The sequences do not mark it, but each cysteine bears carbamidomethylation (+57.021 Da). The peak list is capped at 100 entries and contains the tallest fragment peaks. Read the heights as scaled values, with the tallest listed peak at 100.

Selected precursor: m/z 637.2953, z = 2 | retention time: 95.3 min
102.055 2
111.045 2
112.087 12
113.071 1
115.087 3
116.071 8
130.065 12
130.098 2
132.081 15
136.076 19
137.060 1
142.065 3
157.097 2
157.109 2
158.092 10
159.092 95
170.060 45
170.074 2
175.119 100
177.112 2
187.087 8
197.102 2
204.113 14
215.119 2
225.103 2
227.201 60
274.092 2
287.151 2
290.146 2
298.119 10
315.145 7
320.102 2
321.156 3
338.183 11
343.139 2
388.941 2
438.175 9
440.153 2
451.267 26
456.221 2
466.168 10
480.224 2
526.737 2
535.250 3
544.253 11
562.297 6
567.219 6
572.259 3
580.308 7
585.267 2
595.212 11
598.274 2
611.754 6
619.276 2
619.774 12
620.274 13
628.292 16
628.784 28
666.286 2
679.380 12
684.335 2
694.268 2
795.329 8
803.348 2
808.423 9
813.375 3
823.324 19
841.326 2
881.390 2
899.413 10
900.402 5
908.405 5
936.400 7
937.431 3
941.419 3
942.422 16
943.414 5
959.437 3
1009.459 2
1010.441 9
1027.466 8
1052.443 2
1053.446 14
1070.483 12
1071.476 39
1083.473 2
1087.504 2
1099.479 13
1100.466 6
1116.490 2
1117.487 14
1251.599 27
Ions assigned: 175.119 [y1 +R]; 338.183 [y2 +Y]; 451.267 [y3 +L]; 580.308 [y4 +E]; 679.380 [y5 +V]; 808.423 [y6 +E]; 959.437 [y7 +E(+21.98)]; 480.224 [y7++]; 1087.504 [y8 +Q]; 544.253 [y8++]; 315.145 [b2 +WQ]; 466.168 [b3 +E(+21.98)]; 595.212 [b4 +E]; 823.324 [b6 +VE]; 936.400 [b7 +L]; 1099.479 [b8 +Y]; 157.109 [y1-H2O]; 158.092 [y1-NH3]; 321.156 [y2-NH3]; 562.297 [y4-H2O]; 941.419 [y7-H2O]; 942.422 [y7-NH3]; 1070.483 [y8-NH3]; 535.250 [y8-H2O++]; 298.119 [b2-NH3]; 287.151 [a2]; 438.175 [a3]; 567.219 [a4]; 795.329 [a6]; 1071.476 [a8]; 628.292 [precursor-H2O++]; 628.784 [precursor-NH3++]; 102.055 [E immonium]; 112.087 [R-NH3 immonium]; 136.076 [Y immonium]; 159.092 [W immonium]
Likeliest peptide: WQEEVELYR with a sodium ion in place of a proton (+21.982 Da) (unlocalised) [highly likely, 90%]
Source protein: Apolipoprotein A-I (APOA1, P02648)
Location: 131-139
Protein's organism: Canis lupus

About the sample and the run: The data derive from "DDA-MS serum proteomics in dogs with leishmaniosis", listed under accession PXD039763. This one is from Canis lupus familiaris. Conditions of this sample: material: serum; extract: SCX elution 100 mM NH4HCO3. Protease used: trypsin. The instrument in this experiment was Q Exactive.